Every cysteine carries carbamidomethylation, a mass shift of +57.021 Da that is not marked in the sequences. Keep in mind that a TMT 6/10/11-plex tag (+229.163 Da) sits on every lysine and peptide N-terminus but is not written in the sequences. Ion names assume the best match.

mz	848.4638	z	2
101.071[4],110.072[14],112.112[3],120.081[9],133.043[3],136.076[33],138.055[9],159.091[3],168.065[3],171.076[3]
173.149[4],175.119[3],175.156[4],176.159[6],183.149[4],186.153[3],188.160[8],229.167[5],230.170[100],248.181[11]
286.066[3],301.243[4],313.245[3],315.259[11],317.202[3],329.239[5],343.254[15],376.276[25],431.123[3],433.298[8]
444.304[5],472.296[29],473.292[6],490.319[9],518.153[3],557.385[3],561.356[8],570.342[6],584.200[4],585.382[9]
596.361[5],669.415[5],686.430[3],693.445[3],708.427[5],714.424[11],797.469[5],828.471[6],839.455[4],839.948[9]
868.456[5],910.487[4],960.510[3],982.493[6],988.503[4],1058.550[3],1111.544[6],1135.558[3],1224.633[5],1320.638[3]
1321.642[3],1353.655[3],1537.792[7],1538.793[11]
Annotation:
- cleaved tag, 230.170
- b2, 472.296
- y1, 376.276
- b1, 343.254
- a1, 315.259
- b4, 714.424
- y2, 490.319
- parent-NH3 2+, 839.948
- b3, 585.382
- Imm-F, 120.081
- y3, 561.356
- y7, 1111.544
- y2-NH3, 473.292
- y6, 982.493
- b5, 828.471
- a2, 444.304
- y4, 708.427
- y8, 1224.633
- y5, 868.456
- b6, 988.503
- parent-H2O 2+, 839.455
- a4, 686.430
- b7, 1135.558
- a3, 557.385
- b9 13C, 1321.642
- y9, 1353.655
- b9, 1320.638
- Imm-C(cam), 133.043
Best hit: LEIENCFANK, probability 99%
Modified residues: only the fixed ones; Theoretical neutral mass: 1694.9067 Da; Mass error: +3.7 ppm; Explained intensity: 59%; Bonds covered: 9 of 9; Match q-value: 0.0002; Measured neutral mass: 1694.913 Da; Order not fixed by the main ion series: none

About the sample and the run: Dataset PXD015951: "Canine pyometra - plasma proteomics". The origin of the sample is Canis lupus familiaris. Plasma proteome profiles of dogs with pyometra, a uterine inflammatory disease from secondary bacterial infection, were compared with clinically healthy dogs. Six healthy and six affected bitches were analysed with TMT sixplex labelling, with a pooled internal standard in each set. Sample conditions: material: blood plasma. Digested with trypsin. Run on Q Exactive Plus.